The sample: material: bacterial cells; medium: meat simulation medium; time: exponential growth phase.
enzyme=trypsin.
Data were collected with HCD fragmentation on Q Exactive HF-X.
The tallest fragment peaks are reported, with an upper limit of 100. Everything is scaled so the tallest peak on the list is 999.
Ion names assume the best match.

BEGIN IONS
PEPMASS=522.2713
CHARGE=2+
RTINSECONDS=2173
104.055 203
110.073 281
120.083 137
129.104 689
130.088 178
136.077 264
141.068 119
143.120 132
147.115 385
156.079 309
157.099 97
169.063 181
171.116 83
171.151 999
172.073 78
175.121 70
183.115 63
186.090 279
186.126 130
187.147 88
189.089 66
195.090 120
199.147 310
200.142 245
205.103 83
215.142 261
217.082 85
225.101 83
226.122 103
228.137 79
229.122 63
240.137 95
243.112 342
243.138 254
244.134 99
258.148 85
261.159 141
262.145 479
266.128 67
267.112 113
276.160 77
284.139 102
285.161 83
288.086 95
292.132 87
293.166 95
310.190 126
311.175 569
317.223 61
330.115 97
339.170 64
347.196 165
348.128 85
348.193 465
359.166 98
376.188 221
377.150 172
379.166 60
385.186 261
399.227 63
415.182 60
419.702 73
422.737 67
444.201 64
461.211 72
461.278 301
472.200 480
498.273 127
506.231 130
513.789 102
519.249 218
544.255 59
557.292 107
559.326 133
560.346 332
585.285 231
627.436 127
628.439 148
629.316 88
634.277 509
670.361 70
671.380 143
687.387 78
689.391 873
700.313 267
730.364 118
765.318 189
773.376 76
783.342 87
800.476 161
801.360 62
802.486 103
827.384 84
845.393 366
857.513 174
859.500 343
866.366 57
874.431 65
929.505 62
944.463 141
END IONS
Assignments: 156.079 y1 +H, 284.139 y2 +Q, 385.186 y3 +T, 498.273 y4 +I, 629.316 y5 +M, 730.364 y6 +T, 845.393 y7 +D, 944.463 y8 +V, 199.147 b2 +VV, 266.128 y2-H2O, 267.112 y2-NH3, 827.384 y7-H2O, 171.151 a2, 104.055 immonium M, 110.073 immonium H
What it could be:
* VVDTMITQH (secure)
Mass error: +15.6 ppm
Bond coverage: 8 of 8
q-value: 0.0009
Neutral mass: 1042.528 Da
Cleavage: one end was not made by the enzyme
Stretches of unproven order: none